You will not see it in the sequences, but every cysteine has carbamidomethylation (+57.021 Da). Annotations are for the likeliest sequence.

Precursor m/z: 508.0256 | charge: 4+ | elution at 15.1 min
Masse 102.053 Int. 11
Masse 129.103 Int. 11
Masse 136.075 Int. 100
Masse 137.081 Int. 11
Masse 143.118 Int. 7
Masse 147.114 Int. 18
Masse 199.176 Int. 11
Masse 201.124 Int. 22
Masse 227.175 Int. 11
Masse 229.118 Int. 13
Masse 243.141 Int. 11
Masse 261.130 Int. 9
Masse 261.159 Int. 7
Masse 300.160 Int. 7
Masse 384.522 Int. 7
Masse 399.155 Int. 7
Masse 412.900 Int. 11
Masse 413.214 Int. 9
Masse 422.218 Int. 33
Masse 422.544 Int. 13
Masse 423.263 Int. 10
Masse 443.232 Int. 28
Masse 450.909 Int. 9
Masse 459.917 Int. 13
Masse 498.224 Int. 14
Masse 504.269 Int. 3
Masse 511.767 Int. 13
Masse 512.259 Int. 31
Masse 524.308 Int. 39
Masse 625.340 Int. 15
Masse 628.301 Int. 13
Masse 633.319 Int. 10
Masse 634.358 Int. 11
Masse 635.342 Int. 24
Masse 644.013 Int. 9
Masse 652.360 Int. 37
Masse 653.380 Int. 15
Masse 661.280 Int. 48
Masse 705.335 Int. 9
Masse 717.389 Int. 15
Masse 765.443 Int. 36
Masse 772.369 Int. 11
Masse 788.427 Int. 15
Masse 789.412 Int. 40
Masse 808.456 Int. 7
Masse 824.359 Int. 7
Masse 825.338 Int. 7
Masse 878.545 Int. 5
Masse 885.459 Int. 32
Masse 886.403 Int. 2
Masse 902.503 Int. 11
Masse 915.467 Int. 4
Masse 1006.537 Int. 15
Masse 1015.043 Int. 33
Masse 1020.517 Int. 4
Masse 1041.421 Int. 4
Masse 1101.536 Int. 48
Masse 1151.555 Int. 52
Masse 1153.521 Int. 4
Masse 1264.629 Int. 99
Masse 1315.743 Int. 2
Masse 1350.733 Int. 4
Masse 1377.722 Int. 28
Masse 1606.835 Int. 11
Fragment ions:
136.075: imm Y
1264.629: b10+
1151.555: b9+
524.308: y4+
652.360: y5+
765.443: y6+
422.218: b10+++
1015.043: parent++
885.459: b7+
443.232: b7++
1377.722: b11+
635.342: y5-NH3+
147.114: y1+
459.917: b11+++
511.767: b8++
628.301: b5+
634.358: y5-H2O+
129.103: y1-H2O+
227.175: internal-LL
1606.835: b13+
423.263: y3+
384.522: b9+++
878.545: y7+
Rank 1: RVNEETRHELLQTYLK
Confidence: 99%
Theoretical neutral mass: 2028.0752 Da; Explained intensity: 57%; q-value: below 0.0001; Measured neutral mass: 2028.073 Da

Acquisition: Sample conditions: organism: Schwanniomyces etchellsii; strain: CECT 11406; material: yeast cells. Proteolytic enzyme: trypsin. The mass spectrometer was TripleTOF 6600+.